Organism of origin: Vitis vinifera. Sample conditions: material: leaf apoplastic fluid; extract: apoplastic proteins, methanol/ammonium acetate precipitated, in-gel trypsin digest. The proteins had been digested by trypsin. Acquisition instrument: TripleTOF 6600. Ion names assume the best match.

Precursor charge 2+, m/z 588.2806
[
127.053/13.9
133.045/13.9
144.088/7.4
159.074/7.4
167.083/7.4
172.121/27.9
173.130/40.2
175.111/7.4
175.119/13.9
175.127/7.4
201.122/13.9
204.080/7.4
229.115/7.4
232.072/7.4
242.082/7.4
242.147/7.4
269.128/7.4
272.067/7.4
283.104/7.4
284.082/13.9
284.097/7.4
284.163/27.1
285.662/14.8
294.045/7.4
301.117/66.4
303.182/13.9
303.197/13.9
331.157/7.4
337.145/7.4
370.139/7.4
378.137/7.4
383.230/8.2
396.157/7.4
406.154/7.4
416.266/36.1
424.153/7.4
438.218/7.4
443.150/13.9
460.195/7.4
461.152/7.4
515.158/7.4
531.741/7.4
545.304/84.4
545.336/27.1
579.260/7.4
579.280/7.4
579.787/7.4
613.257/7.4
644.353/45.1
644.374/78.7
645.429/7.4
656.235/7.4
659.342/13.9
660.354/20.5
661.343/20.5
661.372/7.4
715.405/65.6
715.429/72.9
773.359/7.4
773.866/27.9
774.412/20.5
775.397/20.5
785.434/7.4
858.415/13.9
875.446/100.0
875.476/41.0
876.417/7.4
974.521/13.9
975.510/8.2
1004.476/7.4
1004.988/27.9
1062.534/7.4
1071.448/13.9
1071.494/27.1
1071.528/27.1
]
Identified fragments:
175.119	y1 +R
303.182	y2 +Q
416.266	y3 +L
545.304	y4 +E
644.374	y5 +V
715.405	y6 +A
875.446	y7 +C(+57.02)
438.218	y7++
1004.476	y8 +E
301.117	b3 +NGE
461.152	b4 +C(+57.02)
858.415	y7-NH3
283.104	b3-H2O
284.082	b3-NH3
443.150	b4-H2O
515.158	b5-NH3
613.257	b6-H2O
579.280	precursor-H2O++
133.045	C(cam) immonium
579.787	precursor-H2O++ isotope
Best match: NGEC(+57.02)AVELQR
Match confidence: near certain
Precursor error: +5.6 ppm | Share of listed intensity explained: 41% | Bonds covered: 8 of 9 | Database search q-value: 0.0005 | Precursor neutral mass: 1174.547 Da | Stretches of unproven order: N1-G2